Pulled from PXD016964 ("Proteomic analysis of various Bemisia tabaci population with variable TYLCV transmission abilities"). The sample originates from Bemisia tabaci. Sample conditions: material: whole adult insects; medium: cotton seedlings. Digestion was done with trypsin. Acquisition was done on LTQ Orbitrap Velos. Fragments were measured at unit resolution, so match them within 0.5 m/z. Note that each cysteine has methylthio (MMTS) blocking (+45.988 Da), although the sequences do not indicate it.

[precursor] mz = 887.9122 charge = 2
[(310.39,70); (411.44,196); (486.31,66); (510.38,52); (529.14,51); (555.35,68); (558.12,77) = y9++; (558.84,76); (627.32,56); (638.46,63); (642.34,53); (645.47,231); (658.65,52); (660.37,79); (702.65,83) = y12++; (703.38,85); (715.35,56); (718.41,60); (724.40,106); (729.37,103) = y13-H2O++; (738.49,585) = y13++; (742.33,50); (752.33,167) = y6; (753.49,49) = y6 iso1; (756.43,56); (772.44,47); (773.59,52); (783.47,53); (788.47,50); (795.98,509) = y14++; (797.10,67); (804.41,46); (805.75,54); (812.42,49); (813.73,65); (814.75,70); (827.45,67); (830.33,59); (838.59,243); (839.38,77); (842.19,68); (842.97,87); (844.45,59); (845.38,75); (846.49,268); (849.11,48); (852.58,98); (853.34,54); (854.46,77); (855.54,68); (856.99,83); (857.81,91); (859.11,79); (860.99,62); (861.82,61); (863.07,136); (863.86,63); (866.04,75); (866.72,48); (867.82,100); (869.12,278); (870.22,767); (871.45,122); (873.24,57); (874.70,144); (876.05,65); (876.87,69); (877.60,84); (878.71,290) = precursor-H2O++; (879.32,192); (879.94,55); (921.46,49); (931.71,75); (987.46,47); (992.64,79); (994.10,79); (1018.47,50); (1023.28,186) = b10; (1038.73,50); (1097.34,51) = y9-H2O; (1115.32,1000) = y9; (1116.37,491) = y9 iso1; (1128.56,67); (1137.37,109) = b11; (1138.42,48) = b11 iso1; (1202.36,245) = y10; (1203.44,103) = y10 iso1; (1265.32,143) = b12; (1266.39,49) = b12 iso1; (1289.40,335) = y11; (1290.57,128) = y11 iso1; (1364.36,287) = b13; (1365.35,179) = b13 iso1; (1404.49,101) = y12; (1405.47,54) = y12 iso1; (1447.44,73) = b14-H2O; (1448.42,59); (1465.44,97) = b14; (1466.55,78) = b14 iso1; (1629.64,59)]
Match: AIDADSSPEHNQVTYK [0.99]
Formula: C75H115N21O29
Monoisotopic mass: 1773.8170 Da
Precursor mass error: -4.0 ppm
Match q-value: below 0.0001
Observed mass: 1773.810 Da